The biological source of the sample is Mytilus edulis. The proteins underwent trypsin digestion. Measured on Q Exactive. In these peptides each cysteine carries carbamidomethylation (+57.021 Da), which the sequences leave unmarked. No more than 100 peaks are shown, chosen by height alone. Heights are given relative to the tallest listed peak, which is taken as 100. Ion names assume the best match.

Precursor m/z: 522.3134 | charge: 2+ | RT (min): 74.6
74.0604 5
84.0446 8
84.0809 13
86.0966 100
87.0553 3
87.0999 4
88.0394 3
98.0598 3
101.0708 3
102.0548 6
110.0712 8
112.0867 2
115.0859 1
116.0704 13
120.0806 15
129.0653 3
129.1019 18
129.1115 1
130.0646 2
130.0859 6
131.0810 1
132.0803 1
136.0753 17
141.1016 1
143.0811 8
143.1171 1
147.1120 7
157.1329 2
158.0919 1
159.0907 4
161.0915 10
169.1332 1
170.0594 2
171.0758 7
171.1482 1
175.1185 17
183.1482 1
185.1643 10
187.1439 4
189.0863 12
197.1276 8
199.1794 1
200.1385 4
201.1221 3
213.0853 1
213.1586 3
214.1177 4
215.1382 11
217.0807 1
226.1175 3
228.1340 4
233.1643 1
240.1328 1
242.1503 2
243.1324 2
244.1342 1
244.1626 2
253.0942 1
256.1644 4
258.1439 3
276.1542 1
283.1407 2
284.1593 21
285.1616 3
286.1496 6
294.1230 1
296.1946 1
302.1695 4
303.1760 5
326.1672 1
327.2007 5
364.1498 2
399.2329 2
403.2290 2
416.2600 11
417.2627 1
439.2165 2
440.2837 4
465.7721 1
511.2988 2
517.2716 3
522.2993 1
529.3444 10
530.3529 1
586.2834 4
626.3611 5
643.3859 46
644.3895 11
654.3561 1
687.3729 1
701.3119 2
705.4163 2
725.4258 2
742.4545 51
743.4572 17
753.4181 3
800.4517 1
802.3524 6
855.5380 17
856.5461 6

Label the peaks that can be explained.
175.1185: y1 +R | 303.1760: y2 +Q | 416.2600: y3 +I | 529.3444: y4 +L | 643.3859: y5 +N | 742.4545: y6 +V | 855.5380: y7 +I | 189.0863: b2 +ST | 302.1695: b3 +I | 158.0919: y1-NH3 | 286.1496: y2-NH3 | 399.2329: y3-NH3 | 626.3611: y5-NH3 | 725.4258: y6-NH3 | 171.0758: b2-H2O | 284.1593: b3-H2O | 161.0915: a2 | 185.1643: internal-IV-CO | 187.1439: internal-TI-CO | 197.1276: internal-TI-H2O | 200.1385: internal-NL-CO | 213.1586: internal-IV | 214.1177: internal-VN | 215.1382: internal-TI | 228.1340: internal-NL | 242.1503: internal-IQ | 327.2007: internal-IVN | 440.2837: internal-IVNL | 74.0604: imm. T | 84.0446: imm. Q-NH3 | 86.0966: imm. L/I | 87.0553: imm. N | 101.0708: imm. Q | 112.0867: imm. R-NH3 | 129.1115: imm. R | 87.0999: imm. L/I 13C | 285.1616: b3-H2O 13C | 417.2627: y3 13C | 530.3529: y4 13C | 644.3895: y5 13C | 743.4572: y6 13C | 856.5461: y7 13C

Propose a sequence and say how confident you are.
STIVNLIQR (0.99)

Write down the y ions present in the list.
y1, y2, y3, y4, y5, y6 and y7.

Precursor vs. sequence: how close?
With a calculated m/z of 522.3140, the error comes to -1.2 ppm.